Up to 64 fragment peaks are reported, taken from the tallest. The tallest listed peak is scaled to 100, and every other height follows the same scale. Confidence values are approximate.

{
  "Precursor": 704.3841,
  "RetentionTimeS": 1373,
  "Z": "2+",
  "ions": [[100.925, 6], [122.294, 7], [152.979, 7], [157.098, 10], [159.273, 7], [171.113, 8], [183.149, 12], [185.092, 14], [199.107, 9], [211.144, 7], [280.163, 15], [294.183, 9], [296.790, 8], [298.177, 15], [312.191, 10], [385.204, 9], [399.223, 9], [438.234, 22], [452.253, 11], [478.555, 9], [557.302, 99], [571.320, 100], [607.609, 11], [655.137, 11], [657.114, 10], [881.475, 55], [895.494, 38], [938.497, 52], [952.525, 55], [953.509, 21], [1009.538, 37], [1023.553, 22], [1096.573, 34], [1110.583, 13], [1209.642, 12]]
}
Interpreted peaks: -
Top hit: unidentified
Measured neutral mass: 1406.754 Da

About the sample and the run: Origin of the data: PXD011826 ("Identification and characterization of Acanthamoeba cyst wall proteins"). The specimen is from Acanthamoeba castellanii str. Neff. Experimental condition: strain: Neff; material: purified mature cyst walls. The digest was prepared with trypsin.